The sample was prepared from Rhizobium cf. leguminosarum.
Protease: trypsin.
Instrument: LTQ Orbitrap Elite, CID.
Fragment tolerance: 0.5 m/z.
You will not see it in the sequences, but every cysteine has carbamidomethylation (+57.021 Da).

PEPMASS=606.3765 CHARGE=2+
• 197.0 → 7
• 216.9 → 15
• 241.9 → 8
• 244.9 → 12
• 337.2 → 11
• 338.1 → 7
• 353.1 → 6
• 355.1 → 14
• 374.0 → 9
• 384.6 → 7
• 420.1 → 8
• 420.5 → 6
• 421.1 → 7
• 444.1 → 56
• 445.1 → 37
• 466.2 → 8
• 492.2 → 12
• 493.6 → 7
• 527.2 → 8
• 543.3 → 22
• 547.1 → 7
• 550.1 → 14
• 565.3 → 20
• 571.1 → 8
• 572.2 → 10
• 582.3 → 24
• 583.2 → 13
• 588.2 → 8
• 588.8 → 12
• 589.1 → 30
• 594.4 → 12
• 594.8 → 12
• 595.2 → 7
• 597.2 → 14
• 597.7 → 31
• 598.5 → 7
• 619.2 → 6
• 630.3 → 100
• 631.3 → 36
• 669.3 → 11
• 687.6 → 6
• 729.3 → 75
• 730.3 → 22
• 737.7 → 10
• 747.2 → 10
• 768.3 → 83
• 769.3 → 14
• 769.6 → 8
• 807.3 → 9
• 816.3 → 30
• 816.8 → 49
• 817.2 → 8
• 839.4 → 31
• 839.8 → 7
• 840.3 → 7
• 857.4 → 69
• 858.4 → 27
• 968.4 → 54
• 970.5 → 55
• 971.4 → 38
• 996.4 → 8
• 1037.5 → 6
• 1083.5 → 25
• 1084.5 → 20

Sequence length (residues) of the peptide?
Its length is 11 residues.

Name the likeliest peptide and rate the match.
#1 KLLQVSVPTAR (confidence 0.99)

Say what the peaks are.
b3-H2O (337.2), b3 (355.1), y4 (444.1), b4-NH3 (466.2), y5 (543.3), b5-NH3 (565.3), b5 (582.3), precursor-H2O++ (597.7), y6 (630.3), y6 isotope (631.3), b6 (669.3), y7 (729.3), y7 isotope (730.3), b7 (768.3), b7 isotope (769.3), y8 (857.4), y8 isotope (858.4), y9 (970.5), y9 isotope (971.4), b10 (1037.5), y10 (1083.5), y10 isotope (1084.5)

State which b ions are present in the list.
b3, b5, b6, b7 and b10.